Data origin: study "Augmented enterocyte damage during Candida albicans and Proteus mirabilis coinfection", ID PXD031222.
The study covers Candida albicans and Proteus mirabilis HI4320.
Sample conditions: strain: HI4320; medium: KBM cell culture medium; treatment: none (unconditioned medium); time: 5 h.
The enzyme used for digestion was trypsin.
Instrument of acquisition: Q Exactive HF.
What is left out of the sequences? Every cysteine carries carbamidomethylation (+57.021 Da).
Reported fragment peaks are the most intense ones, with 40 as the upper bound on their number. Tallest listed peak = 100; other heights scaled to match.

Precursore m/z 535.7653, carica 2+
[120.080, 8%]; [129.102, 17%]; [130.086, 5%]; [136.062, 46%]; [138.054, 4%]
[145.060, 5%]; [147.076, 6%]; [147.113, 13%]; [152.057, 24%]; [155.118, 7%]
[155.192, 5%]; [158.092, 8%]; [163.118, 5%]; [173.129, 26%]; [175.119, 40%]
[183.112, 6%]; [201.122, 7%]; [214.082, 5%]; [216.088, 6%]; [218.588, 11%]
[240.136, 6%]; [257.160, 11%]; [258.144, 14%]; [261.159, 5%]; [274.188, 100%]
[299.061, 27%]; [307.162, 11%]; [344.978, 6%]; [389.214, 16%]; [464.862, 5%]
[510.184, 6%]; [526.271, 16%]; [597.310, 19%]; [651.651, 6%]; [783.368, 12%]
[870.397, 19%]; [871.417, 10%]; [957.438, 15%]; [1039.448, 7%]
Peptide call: LSSGEAHDVR, 0.99
Formula: C43H71N15O17
Cleavages seen: 8 of 9
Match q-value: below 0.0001
Organism: Proteus mirabilis
Order not fixed by the main ion series: G4-E5
Assigned peaks:
* 145.060 = int SG
* 158.092 = y1-NH3
* 173.129 = a2
* 175.119 = y1
* 183.112 = b2-H2O
* 201.122 = b2
* 257.160 = y2-NH3
* 274.188 = y2
* 389.214 = y3
* 526.271 = y4
* 597.310 = y5
* 783.368 = y7
* 870.397 = y8
* 957.438 = y9